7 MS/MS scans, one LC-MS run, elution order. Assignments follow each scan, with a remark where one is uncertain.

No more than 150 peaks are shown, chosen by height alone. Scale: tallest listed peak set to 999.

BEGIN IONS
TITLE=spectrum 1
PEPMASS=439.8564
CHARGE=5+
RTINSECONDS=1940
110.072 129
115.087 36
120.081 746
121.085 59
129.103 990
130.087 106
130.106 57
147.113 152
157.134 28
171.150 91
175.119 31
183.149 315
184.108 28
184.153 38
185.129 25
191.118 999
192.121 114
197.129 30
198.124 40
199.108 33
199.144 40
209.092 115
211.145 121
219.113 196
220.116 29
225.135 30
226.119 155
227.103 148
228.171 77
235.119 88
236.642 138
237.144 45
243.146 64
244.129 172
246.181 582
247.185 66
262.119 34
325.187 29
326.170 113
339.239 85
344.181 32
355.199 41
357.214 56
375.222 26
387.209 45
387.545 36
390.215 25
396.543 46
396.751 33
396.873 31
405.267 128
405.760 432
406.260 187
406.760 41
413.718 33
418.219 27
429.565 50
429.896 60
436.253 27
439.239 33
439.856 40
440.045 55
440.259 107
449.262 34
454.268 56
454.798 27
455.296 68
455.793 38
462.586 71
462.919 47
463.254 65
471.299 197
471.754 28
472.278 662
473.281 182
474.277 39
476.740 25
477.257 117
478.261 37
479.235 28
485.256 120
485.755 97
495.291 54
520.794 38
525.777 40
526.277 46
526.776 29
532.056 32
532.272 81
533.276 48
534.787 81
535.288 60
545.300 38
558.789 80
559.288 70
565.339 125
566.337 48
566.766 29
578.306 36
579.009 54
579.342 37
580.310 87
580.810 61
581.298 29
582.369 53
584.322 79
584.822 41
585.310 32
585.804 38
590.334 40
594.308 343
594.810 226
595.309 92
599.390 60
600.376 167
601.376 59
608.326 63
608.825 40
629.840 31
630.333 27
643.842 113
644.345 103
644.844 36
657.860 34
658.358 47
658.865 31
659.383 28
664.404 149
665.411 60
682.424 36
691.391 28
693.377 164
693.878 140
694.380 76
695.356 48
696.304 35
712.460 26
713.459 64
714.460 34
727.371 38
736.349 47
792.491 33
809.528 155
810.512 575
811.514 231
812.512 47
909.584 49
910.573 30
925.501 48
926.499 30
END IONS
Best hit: AFNKPHLANGHVVPIKPQ(deam)VK (confident, 99%)
PTMs: deamidation on Q18 | Mass error: +3.7 ppm | Backbone bonds with an ion: 13 of 19
Marked peaks: a2 (191.118) | y1-H2O (129.103) | imm. F (120.081) | y4 (472.278) | y2 (246.181) | y7 (810.512) | y7++ (405.760) | b11++ (594.308) | internal-PI-CO (183.149) | y7 isotope (811.514) | b11++ isotope (594.810) | b2 (219.113) | y7++ isotope (406.260) | y4 isotope (473.281) | y5 (600.376) | b13++ (693.377) | y1 (147.113) | internal-PIKPQ(deam)V (664.404) | internal-PQ(deam) (227.103) | b13++ isotope (693.878) | y4++ (236.642) | imm. H (110.072) | internal-PIKPQ(deam) (565.339) | internal-PI (211.145) | internal-NKPH (477.257) | a2 isotope (192.121) | internal-PQ(deam)V (326.170) | b12++ (643.842) | y1-NH3 (130.087) | b12++ isotope (644.345) | b11++ 2nd isotope (595.309) | internal-VV-CO (171.150) | internal-PH (235.119) | internal-PIK (339.239) | y2-H2O (228.171) | b13++ 2nd isotope (694.380) | b13+++ (462.586) | y8++ (455.296) | y2 isotope (247.185) | b13+++ 2nd isotope (463.254) | internal-NK (243.146) | y6 (713.459) | b12+++ isotope (429.896) | internal-PIKPQ(deam)V isotope (665.411) | imm. F isotope (121.085) | y5 isotope (601.376) | y1-H2O isotope (130.106) | y3-H2O (357.214) | y4-H2O (454.268) | y16+++ (579.009) | b12+++ (429.565) | y8 (909.584) | b6 (695.356) | b13+++ isotope (462.919) | y7 2nd isotope (812.512) | b11+++ (396.543) | b10++ isotope (526.277) | y4++ isotope (237.144) | internal-KPQ(deam) (355.199) | y7++ 2nd isotope (406.760) | p^5 (439.856) | b10++ (525.777) | internal-VV (199.144) | y8++ isotope (455.793) | b11-NH3++ (585.804) | internal-PI-CO isotope (184.153) | y16+++ isotope (579.342) | internal-NKPH isotope (478.261) | b12++ 2nd isotope (644.844) | y6 isotope (714.460) | internal-FN (262.119) | internal-PQ(deam)-CO (199.108) | b11-H2O++ (585.310) | internal-VP (197.129) | b2 isotope (220.116) | b10++ 2nd isotope (526.776) | internal-LA-CO (157.134) | p-H2O^5 (436.253) | y3 (375.222) | internal-LA (185.129) | internal-FNK (390.215)

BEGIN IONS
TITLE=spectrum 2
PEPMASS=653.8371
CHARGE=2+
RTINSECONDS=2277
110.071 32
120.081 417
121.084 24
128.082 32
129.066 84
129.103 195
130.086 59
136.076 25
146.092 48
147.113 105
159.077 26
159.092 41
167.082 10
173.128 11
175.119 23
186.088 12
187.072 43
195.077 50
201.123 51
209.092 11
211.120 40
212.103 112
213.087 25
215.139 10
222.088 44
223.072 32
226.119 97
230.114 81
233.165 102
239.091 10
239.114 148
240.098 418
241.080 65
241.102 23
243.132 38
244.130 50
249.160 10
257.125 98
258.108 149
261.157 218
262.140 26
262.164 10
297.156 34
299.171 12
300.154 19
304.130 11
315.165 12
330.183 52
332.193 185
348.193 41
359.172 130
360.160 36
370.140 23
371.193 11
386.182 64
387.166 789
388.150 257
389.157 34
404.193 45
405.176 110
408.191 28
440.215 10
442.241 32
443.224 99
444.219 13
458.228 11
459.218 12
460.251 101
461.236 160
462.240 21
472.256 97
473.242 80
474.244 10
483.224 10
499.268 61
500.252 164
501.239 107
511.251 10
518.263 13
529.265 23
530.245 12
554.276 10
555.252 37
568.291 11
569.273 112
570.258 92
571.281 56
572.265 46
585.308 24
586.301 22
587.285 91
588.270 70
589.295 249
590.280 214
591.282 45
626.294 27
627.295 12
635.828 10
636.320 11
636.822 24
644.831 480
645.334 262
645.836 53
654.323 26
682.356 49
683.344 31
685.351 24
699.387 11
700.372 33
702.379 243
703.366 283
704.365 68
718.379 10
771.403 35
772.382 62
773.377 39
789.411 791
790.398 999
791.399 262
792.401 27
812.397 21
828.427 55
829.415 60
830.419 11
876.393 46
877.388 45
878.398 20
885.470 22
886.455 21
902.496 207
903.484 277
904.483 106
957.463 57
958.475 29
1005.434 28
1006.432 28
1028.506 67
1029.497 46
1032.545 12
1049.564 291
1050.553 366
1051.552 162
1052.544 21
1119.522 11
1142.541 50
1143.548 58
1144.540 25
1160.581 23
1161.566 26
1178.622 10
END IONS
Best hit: QQ(deam)FLSLEQANK (possible, 55%); else QQFLSLEQ(deam)ANK (unlikely, 30%); else Q(deam)QFLSLEQANK (unlikely, 10%)
Localization is not certain.
Marked peaks (best match): y7 (789.411) | b3-H2O (387.166) | p-H2O++ (644.831) | b2-H2O (240.098) | imm. F (120.081) | y9 (1049.564) | p-H2O++ isotope (645.334) | b3-NH3 (388.150) | y5 (589.295) | y6 (702.379) | y2 (261.157) | y8 (902.496) | y1-H2O (129.103) | y3 (332.193) | b4-H2O (500.252) | b2 (258.108) | b3 (405.176) | b4-NH3 (501.239) | y1 (147.113) | y4 (460.251) | y4-NH3 (443.224) | b5-H2O (587.285) | a2 (230.114) | b5-NH3 (588.270) | b9-H2O (1028.506) | b2-NH3 (241.080) | y7-NH3 (772.382) | b7-H2O (829.415) | y1-NH3 (130.086) | b10-H2O isotope (1143.548) | b8-H2O (957.463) | y5-H2O (571.281) | p-H2O++ 2nd isotope (645.836) | internal-FLS-H2O (330.183) | internal-LS (201.123) | b10-H2O (1142.541) | y2-NH3 (244.130) | y5-NH3 (572.265) | internal-FLS (348.193) | y7-H2O (771.403) | b3-NH3 isotope (389.157) | b6-H2O (700.372) | y4-H2O (442.241) | b8-H2O isotope (958.475) | y6-NH3 (685.351) | imm. F isotope (121.084) | b2-H2O isotope (241.102) | y8-NH3 (885.470) | b4 (518.263) | y9-NH3 (1032.545) | internal-AN (186.088) | y3-NH3 (315.165) | b7-H2O isotope (830.419) | internal-LEQ (371.193) | internal-SLEQ (458.228) | internal-LS-CO (173.128) | b6 (718.379)

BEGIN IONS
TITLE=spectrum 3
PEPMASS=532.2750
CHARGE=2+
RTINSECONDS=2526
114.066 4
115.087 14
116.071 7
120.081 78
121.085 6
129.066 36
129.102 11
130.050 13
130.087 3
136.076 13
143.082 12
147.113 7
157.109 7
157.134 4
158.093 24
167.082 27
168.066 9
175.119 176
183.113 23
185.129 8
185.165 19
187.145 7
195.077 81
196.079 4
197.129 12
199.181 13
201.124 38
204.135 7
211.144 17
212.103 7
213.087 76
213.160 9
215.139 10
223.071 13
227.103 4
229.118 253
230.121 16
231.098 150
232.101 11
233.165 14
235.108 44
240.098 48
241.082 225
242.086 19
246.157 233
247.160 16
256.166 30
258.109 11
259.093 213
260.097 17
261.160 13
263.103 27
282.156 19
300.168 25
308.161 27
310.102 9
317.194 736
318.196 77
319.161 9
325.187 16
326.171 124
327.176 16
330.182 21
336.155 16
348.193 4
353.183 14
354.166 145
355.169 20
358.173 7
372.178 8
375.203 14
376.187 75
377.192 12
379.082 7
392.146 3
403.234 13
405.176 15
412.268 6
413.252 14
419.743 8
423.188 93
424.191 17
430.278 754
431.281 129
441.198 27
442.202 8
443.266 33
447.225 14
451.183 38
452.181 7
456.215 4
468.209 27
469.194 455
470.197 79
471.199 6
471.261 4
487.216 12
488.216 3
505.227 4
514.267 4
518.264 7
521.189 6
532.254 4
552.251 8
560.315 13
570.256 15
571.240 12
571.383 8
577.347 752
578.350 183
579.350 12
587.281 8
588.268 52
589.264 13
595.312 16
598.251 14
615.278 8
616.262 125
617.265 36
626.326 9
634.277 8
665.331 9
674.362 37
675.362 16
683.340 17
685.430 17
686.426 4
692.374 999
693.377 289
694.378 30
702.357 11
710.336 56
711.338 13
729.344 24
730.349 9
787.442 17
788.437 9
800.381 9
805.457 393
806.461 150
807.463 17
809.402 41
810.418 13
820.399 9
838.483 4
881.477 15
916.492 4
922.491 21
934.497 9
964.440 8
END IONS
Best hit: EQ(deam)IDFLAAR (confident, 99%)
PTMs: deamidation on Q2 | Mass error: +0.8 ppm | Backbone bonds with an ion: 8 of 8
Marked peaks: y6 (692.374) | y4 (430.278) | y5 (577.347) | y3 (317.194) | b4-H2O (469.194) | y7 (805.457) | y6 isotope (693.377) | internal-ID (229.118) | y2 (246.157) | b2-H2O (241.082) | b2 (259.093) | y5 isotope (578.350) | y1 (175.119) | a2 (231.098) | y7 isotope (806.461) | b3-H2O (354.166) | y4 isotope (431.281) | b5-H2O (616.262) | b4-H2O isotope (470.197) | imm. F (120.081) | y3 isotope (318.196) | internal-IDF (376.187) | internal-DF-CO (235.108) | internal-ID-CO (201.124) | y6-H2O (674.362) | b5-H2O isotope (617.265) | y6 2nd isotope (694.378) | internal-LAA (256.166) | internal-DF (263.103) | y3-NH3 (300.168) | b6-H2O (729.344) | y1-NH3 (158.093) | b3-H2O isotope (355.169) | b2-H2O isotope (242.086) | b2 isotope (260.097) | y7 2nd isotope (807.463) | y7-H2O (787.442) | internal-ID isotope (230.121) | y6-H2O isotope (675.362) | y2 isotope (247.160) | internal-AA-CO (115.087) | y4-NH3 (413.252) | internal-FL-CO (233.165) | internal-DFLA (447.225) | internal-FL (261.160) | y7++ (403.234) | y5-NH3 (560.315) | internal-AA (143.082) | internal-IDF isotope (377.192) | y5 2nd isotope (579.350) | a2 isotope (232.101) | b6-H2O isotope (730.349) | b7-H2O (800.381) | y8 (934.497) | internal-LA (185.129) | b5 (634.277) | b3 (372.178) | y1-H2O (157.109) | imm. F isotope (121.085) | b4-H2O 2nd isotope (471.199) | y4-H2O (412.268) | internal-LA-CO (157.134) | y8-H2O (916.492) | internal-Q(deam)IDF (505.227)

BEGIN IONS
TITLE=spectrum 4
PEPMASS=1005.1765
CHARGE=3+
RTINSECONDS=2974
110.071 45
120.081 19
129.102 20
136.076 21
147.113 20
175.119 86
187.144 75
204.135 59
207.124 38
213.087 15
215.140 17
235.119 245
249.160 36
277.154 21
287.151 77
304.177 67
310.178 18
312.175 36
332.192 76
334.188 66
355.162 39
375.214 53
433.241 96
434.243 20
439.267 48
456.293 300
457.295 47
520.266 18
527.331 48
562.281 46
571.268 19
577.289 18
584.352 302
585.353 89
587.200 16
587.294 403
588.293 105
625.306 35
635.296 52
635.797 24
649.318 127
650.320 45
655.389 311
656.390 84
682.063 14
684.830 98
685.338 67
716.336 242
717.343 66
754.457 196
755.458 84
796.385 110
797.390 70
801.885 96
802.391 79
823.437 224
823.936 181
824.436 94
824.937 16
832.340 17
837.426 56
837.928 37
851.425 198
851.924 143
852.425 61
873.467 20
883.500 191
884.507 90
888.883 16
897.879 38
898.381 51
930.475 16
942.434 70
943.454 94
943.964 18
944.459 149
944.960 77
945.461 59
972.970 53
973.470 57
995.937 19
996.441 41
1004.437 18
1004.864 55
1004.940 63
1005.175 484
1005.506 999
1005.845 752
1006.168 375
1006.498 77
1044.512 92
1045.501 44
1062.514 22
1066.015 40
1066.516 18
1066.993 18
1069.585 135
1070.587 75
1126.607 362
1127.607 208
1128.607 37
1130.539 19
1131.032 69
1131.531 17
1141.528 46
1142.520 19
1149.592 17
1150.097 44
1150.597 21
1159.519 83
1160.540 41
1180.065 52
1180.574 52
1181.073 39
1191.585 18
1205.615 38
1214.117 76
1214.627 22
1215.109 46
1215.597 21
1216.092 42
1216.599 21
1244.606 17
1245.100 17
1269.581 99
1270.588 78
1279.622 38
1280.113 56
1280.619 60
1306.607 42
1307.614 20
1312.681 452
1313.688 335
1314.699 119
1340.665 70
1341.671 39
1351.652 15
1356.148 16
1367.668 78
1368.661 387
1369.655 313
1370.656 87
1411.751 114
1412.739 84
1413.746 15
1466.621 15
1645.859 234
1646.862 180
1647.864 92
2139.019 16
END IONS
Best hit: FRAPDEPQ(deam)QAQVPHVWGWEVAGAPALR (confident, 98%)
PTMs: deamidation on Q8 | Mass error: +2.7 ppm | Backbone bonds with an ion: 19 of 26
Marked peaks: p+++ isotope (1005.506) | p+++ 2nd isotope (1005.845) | p+++ (1005.175) | y12 (1312.681) | b5 (587.294) | b12 (1368.661) | y11 (1126.607) | y12 isotope (1313.688) | b12 isotope (1369.655) | y7 (655.389) | y6 (584.352) | y4 (456.293) | internal-PH (235.119) | b6 (716.336) | y15 (1645.859) | y15++ (823.437) | y11 isotope (1127.607) | b15++ (851.425) | y8 (754.457) | y9 (883.500) | y15++ isotope (823.936) | y15 isotope (1646.862) | b16++ (944.459) | b15++ isotope (851.924) | y10 (1069.585) | y12 2nd isotope (1314.699) | y13 (1411.751) | b5 isotope (588.293) | b11 (1269.581) | b12++ (684.830) | b14++ (801.885) | y15++ 2nd isotope (824.436) | y15 2nd isotope (1647.864) | y9 isotope (884.507) | y6 isotope (585.353) | b12 2nd isotope (1370.656) | y1 (175.119) | y8 isotope (755.458) | y7 isotope (656.390) | b14++ isotope (802.391) | b11 isotope (1270.588) | b16++ isotope (944.960) | b2-NH3 (287.151) | y22++ (1214.117) | y10 isotope (1070.587) | a12 (1340.665) | b8 (942.434) | b2 (304.177) | b12++ isotope (685.338) | b6 isotope (717.343) | internal-VPH (334.188) | b15++ 2nd isotope (852.425) | b23++ 2nd isotope (1280.619) | b16++ 2nd isotope (945.461) | b17++ isotope (973.470) | b23++ isotope (1280.113) | b3 (375.214) | b17++ (972.970) | b11++ (635.296) | b20++ (1180.065) | b20++ isotope (1180.574) | y4-NH3 (439.267) | y5 (527.331) | y4 isotope (457.295) | b10 (1141.528) | imm. H (110.071) | y21++ isotope (1150.097) | b18++ (1066.015) | internal-PQ(deam)Q (355.162) | b20++ 2nd isotope (1181.073) | a12 isotope (1341.671) | b23++ (1279.622) | internal-PH-CO (207.124) | y11 2nd isotope (1128.607) | b11++ isotope (635.797) | y22++ isotope (1214.627) | y21++ 2nd isotope (1150.597) | imm. F (120.081) | b10++ (571.268) | b19++ (1130.539) | internal-PHVW (520.266) | internal-PHVWG (577.289) | b18++ isotope (1066.516) | y21++ (1149.592) | y15++ 3rd isotope (824.937) | internal-PD (213.087)

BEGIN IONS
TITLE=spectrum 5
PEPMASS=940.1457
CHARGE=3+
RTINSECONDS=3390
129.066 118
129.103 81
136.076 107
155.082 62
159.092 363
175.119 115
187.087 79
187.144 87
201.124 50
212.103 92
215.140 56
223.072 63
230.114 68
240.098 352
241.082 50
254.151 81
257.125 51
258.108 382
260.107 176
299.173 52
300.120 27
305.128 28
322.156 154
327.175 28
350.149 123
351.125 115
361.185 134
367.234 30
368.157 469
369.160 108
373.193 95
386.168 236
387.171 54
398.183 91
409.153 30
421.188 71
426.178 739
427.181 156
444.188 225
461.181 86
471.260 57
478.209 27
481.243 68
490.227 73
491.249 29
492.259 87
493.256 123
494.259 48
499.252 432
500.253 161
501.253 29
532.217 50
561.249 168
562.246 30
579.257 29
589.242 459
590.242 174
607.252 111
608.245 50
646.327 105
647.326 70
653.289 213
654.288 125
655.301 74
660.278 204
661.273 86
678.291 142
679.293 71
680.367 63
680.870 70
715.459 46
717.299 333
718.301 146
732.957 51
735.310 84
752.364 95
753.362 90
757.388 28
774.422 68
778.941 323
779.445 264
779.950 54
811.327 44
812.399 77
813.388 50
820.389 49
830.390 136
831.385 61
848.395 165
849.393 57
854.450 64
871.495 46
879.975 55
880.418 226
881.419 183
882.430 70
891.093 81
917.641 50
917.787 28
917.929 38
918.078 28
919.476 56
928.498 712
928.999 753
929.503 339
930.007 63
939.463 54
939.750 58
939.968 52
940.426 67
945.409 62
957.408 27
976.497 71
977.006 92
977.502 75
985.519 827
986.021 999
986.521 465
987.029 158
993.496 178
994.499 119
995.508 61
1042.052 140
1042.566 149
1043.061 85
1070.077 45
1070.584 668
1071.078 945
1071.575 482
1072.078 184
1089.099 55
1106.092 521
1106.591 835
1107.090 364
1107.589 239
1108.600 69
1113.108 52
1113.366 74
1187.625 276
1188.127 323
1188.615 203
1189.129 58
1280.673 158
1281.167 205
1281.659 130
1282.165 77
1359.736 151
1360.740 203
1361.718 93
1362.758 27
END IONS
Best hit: EQWYAGINPSDGINSEVLEAIRVTR isolated at M+1 (probable, 90%)
PTMs: none | Backbone bonds with an ion: 11 of 24
Marked peaks: y18++ isotope (986.021) | y21++ isotope (1106.591) | y18++ (985.519) | y17++ isotope (928.999) | b3-H2O (426.178) | y17++ (928.498) | y21++ (1106.092) | y18++ 2nd isotope (986.521) | b4-H2O (589.242) | b2 (258.108) | y21++ 2nd isotope (1107.090) | imm. W (159.092) | b2-H2O (240.098) | y17++ 2nd isotope (929.503) | b6-H2O (717.299) | y14++ (778.941) | y22++ isotope (1188.127) | y22++ (1187.625) | y14++ isotope (779.445) | y21++ 3rd isotope (1107.589) | b3 (444.188) | y23++ isotope (1281.167) | b5-H2O (660.278) | b4-H2O isotope (590.242) | b7 (848.395) | y18++ 3rd isotope (987.029) | y23++ (1280.673) | b3-H2O isotope (427.181) | internal-WY-CO (322.156) | b6-H2O isotope (718.301) | b5 (678.291) | y19++ (1042.052) | b7-H2O (830.390) | y23++ 2nd isotope (1281.659) | internal-WY (350.149) | internal-AG (129.066) | y1 (175.119) | b4 (607.252) | imm. Y (136.076) | internal-NP (212.103) | b6 (735.310) | y23++ 3rd isotope (1282.165) | b5 isotope (679.293) | internal-WYA (421.188) | a2 (230.114) | y17++ 3rd isotope (930.007) | b8-NH3 (945.409) | b7 isotope (849.393) | y16++ (879.975) | y14++ 2nd isotope (779.950) | internal-VT (201.124) | b2-NH3 (241.082) | y6 (715.459) | a4 (579.257) | internal-PSD (300.120) | internal-QWY (478.209)

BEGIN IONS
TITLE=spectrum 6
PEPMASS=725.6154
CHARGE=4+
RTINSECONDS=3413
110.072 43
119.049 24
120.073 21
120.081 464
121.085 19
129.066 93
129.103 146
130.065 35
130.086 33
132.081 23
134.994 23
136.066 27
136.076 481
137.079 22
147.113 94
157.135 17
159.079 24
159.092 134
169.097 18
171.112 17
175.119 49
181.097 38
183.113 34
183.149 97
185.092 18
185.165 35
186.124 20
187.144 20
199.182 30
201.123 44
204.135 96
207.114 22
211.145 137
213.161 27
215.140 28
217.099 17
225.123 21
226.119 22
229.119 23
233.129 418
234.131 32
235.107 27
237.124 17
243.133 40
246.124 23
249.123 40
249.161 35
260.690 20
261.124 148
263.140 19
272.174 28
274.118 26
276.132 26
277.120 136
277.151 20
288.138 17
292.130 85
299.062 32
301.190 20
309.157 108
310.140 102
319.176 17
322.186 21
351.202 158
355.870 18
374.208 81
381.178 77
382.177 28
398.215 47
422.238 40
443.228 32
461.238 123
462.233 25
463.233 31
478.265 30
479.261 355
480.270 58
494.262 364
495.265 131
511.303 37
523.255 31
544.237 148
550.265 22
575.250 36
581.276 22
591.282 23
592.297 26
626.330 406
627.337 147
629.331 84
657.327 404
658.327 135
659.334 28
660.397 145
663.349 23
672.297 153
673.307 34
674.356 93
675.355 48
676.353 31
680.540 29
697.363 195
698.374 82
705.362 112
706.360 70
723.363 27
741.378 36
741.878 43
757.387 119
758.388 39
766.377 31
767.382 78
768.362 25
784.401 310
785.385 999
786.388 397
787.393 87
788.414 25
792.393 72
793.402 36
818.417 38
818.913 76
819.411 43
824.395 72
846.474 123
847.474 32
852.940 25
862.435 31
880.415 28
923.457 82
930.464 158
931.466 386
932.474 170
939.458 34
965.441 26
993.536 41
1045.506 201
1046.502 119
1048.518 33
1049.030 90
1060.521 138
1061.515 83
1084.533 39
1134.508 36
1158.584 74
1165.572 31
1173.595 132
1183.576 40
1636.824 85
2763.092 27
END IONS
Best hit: IPPDAYQPYLSPGTPQLEFSAFGAFGK isolated at M+1 (probable, 90%)
PTMs: none | Backbone bonds with an ion: 17 of 26
Marked peaks: b7 (785.385) | imm. Y (136.076) | imm. F (120.081) | internal-PY-CO (233.129) | y6 (626.330) | b6 (657.327) | b7 isotope (786.388) | y9 (931.466) | b5 (494.262) | y5 (479.261) | y8 (784.401) | b9 (1045.506) | y7 (697.363) | y9 isotope (932.474) | y3 (351.202) | internal-PPDAYQ (672.297) | internal-PY (261.124) | internal-PPDAY (544.237) | y6 isotope (627.337) | y1-H2O (129.103) | y10 (1060.521) | b2 (211.145) | internal-EF (277.120) | b6 isotope (658.327) | y11 (1173.595) | b5 isotope (495.265) | internal-PYLS (461.238) | a7 (757.387) | b9 isotope (1046.502) | internal-PPD (310.140) | a2 (183.149) | y2 (204.135) | y1 (147.113) | internal-GA (129.066) | y20-NH3++ (1049.030) | b7 2nd isotope (787.393) | internal-YQ (292.130) | a6 (629.331) | y10 isotope (1061.515) | internal-PYL (374.208) | internal-PPDA (381.178) | y16-NH3++ (818.913) | b10 (1158.584) | y5 isotope (480.270) | internal-LS (201.123) | y14-H2O++ isotope (741.878) | y16-NH3++ isotope (819.411) | y4 (422.238) | internal-EF-CO (249.123) | internal-LE (243.133) | a7 isotope (758.388) | y16-H2O++ (818.417) | internal-PDAYQ (575.250) | y14-H2O++ (741.378) | internal-LS-H2O (183.113) | y1-NH3 (130.086) | internal-PY-CO isotope (234.131) | b6 2nd isotope (659.334) | internal-PPDA isotope (382.177) | internal-LE-CO (215.140) | internal-AY (235.107) | internal-AFG (276.132) | b7-NH3 (768.362) | y5-NH3 (462.233) | internal-AY-CO (207.114) | imm. Y isotope (137.079) | internal-QP (226.119) | internal-LE-H2O (225.123) | y2-H2O (186.124) | imm. F isotope (121.085) | internal-SP (185.092)

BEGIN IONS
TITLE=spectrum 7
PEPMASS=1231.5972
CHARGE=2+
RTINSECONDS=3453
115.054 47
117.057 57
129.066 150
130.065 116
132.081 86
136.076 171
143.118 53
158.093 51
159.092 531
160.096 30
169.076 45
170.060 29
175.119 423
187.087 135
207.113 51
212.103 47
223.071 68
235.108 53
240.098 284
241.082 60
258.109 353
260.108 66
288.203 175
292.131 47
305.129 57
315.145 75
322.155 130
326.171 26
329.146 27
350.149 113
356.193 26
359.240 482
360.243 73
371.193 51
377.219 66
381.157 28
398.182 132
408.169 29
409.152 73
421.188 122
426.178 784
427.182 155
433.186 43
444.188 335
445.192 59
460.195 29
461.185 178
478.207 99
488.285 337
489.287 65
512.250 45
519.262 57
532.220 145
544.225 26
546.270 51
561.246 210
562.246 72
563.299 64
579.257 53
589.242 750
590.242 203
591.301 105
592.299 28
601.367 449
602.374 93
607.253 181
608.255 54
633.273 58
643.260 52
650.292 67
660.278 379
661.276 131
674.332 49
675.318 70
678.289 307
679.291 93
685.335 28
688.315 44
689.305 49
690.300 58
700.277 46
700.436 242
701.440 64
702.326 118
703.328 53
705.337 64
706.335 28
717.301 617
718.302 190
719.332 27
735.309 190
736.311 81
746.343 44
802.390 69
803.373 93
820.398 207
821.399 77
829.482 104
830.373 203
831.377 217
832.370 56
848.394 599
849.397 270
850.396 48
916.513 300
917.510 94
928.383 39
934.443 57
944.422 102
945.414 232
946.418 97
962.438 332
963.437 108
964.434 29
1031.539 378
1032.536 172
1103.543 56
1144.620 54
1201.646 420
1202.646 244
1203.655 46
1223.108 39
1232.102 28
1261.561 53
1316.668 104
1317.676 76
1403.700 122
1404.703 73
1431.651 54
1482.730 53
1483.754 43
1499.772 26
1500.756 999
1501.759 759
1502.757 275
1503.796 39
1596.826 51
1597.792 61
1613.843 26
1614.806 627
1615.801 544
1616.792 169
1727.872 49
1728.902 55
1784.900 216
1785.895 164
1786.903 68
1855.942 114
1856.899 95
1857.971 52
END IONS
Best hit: EQWYAGINPSDGIN(deam)SEVLEAIR (confident, 99%)
PTMs: deamidation on N14 | Mass error: +1.5 ppm | Backbone bonds with an ion: 20 of 21
Marked peaks: y14 (1500.756) | b3-H2O (426.178) | y14 isotope (1501.759) | b4-H2O (589.242) | y15 (1614.806) | b6-H2O (717.301) | b7 (848.394) | y15 isotope (1615.801) | imm. W (159.092) | y3 (359.240) | y5 (601.367) | y1 (175.119) | y11 (1201.646) | b5-H2O (660.278) | y9 (1031.539) | b2 (258.109) | y4 (488.285) | b3 (444.188) | b8 (962.438) | b5 (678.289) | y8 (916.513) | b2-H2O (240.098) | y14 2nd isotope (1502.757) | b7 isotope (849.397) | y11 isotope (1202.646) | y6 (700.436) | b8-NH3 (945.414) | y17 (1784.900) | a7 (820.398) | b4-H2O isotope (590.242) | b6-H2O isotope (718.302) | b6 (735.309) | b4 (607.253) | y2 (288.203) | y9 isotope (1032.536) | imm. Y (136.076) | y15 2nd isotope (1616.792) | y17 isotope (1785.895) | b3-H2O isotope (427.182) | internal-AG (129.066) | b5-H2O isotope (661.276) | internal-WY-CO (322.155) | y13 (1403.700) | internal-WYA (421.188) | y18 (1855.942) | internal-WY (350.149) | b8 isotope (963.437) | y12 (1316.668) | y7 (829.482) | b8-H2O (944.422) | internal-QWY (478.207) | b8-NH3 isotope (946.418) | y8 isotope (917.510) | b5 isotope (679.291) | y5 isotope (602.374) | b6 isotope (736.311) | a7 isotope (821.399) | y12 isotope (1317.676) | internal-QW (315.145) | y13 isotope (1404.703) | y3 isotope (360.243) | y17 2nd isotope (1786.903) | a5 (650.292) | y4 isotope (489.287) | y6 isotope (701.440) | b2-NH3 (241.082) | internal-IN(deam)SE (445.192) | a8 (934.443) | b13 (1431.651) | b4 isotope (608.255) | y10 (1144.620) | internal-YA (235.108) | a4 (579.257) | b11 (1261.561) | y14-H2O (1482.730) | y1-NH3 (158.093) | internal-YA-CO (207.113) | y16 (1727.872) | b7 2nd isotope (850.396) | internal-NP (212.103) | internal-YAG (292.131) | y11 2nd isotope (1203.655) | imm. W isotope (160.096) | b8 2nd isotope (964.434) | internal-AGIN (356.193)

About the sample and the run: Source organism: Homo sapiens. Peptides were generated by digestion with trypsin. How were the ions fragmented? By HCD.